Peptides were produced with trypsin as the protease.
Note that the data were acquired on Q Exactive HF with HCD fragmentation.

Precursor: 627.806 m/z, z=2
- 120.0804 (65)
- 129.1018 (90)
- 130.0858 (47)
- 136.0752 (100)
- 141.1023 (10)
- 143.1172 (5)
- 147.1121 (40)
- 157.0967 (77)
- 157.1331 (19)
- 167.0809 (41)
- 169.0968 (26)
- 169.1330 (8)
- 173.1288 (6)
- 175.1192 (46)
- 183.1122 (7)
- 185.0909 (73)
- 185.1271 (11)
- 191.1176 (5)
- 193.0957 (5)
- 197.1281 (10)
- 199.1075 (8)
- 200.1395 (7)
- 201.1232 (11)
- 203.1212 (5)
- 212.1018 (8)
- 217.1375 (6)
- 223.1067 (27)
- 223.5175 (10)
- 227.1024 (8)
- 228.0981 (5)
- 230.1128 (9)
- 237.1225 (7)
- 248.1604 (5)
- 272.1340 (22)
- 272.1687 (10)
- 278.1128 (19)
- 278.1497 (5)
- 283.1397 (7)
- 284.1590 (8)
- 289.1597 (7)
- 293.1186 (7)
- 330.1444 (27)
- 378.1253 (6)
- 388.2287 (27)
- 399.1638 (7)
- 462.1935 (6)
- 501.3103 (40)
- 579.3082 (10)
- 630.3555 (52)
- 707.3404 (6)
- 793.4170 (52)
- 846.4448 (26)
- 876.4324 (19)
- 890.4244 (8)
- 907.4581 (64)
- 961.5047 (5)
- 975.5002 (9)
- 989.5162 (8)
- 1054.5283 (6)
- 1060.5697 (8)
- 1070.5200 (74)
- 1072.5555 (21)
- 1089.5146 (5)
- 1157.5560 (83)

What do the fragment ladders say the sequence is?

The precursor, m/z 627.806 with charge state 2+, has neutral mass 1253.597 Da.

Stepping through the y ions from the C-terminus, beginning from water plus a proton (19.018):
y1 175.1192: +156.1014 = R
y2 289.1597: +114.0405 = N
y3 388.2287: +99.0690 = V
y4 501.3103: +113.0816 = L/I
y5 630.3555: +129.0452 = E
y6 793.4170: +163.0615 = Y
y7 907.4581: +114.0411 = N
y8 1070.5200: +163.0619 = Y
y9 1157.5560: +87.0360 = S
From the last y ion to the intact peptide (MH+): 97.05 = P

b-ion ladder, read starting at the N-terminus, from a single proton (1.007):
b2 185.0909: +184.0836 = possibly P + S
b4 462.1935: +277.1026 = possibly N + Y

Sequence matched: PSYNYEIVNR (theoretical mass 1253.604 Da). The mass differences alone cannot distinguish L from I.

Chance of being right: 99%
Marked peaks: 136.08 (Imm-Y), 157.10 (a2), 167.08 (b2-H2O), 175.12 (y1), 185.09 (b2), 272.13 (y2-NH3), 278.11 (int. YN), 289.16 (y2), 330.14 (b3-H2O), 388.23 (y3), 462.19 (b4), 501.31 (y4), 630.36 (y5), 793.42 (y6), 890.42 (y7-NH3), 907.46 (y7), 1070.52 (y8), 1157.56 (y9)